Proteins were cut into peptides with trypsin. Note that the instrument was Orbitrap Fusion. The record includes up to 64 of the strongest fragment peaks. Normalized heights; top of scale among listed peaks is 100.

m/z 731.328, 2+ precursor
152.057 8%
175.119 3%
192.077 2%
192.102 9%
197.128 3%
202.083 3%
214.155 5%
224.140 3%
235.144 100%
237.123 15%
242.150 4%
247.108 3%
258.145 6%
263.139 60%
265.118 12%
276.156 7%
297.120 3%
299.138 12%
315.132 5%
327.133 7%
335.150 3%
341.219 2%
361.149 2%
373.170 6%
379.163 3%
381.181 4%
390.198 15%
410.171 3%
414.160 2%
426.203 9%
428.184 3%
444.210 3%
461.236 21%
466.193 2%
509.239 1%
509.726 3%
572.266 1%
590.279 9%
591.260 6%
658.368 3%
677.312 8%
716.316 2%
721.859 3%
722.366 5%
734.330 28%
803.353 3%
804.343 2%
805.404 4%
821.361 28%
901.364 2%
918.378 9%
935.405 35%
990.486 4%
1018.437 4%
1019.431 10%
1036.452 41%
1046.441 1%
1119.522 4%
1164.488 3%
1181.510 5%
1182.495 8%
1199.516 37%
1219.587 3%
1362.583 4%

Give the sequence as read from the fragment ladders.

Taking the precursor at m/z 731.328 with its charge of 2+, we get a neutral mass of 1460.641 Da.

Here is the y series, read from the C-terminus and starting from water plus a proton (19.018):
y2 276.156: +257.138 = a gap that fits E + K, or R + T (order open)
y3 390.198: +114.042 = N
y4 461.236: +71.038 = A
y5 590.279: +129.043 = E
y6 677.312: +87.033 = S
y7 734.330: +57.018 = G
y8 821.361: +87.031 = S
y9 935.405: +114.044 = N
y10 1036.452: +101.047 = T
y11 1199.516: +163.064 = Y
y12 1362.583: +163.067 = Y
From the last y ion up to MH+: 99.07 = V

Stepping through the b ions from the N-terminus, beginning from a proton (1.007):
b2 263.139: +262.132 = a gap that fits V + Y (order open)
b3 426.203: +163.064 = Y

These singly charged ions give only part of the sequence: VYYTNSGSEAN<gap 257.138>.

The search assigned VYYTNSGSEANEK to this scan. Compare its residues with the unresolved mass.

257.138 = EK (calculated 257.138)
Calculated mass 1460.642 Da; observed 1460.641 Da.

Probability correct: 0.99
Interpreted peaks:
276.156,y2+
390.198,y3+
461.236,y4+
590.279,y5+
677.312,y6+
734.330,y7+
821.361,y8+
935.405,y9+
1036.452,y10+
1199.516,y11+
1362.583,y12+
263.139,b2+
426.203,b3+
258.145,y2-H2O+
373.170,y3-NH3+
444.210,y4-NH3+
572.266,y5-H2O+
716.316,y7-H2O+
803.353,y8-H2O+
804.343,y8-NH3+
918.378,y9-NH3+
1018.437,y10-H2O+
1019.431,y10-NH3+
509.726,y10-H2O++
1181.510,y11-H2O+
1182.495,y11-NH3+
591.260,y11-H2O++
509.239,b4-H2O+
235.144,a2+
202.083,internal NS
237.123,internal YT-CO
247.108,internal YT-H2O
265.118,internal YT
297.120,internal EAN-H2O
299.138,internal YY-CO
315.132,internal EAN
327.133,internal YY
361.149,internal YTN-H2O
379.163,internal YTN
410.171,internal YYT-H2O
428.184,internal YYT
466.193,internal YTNS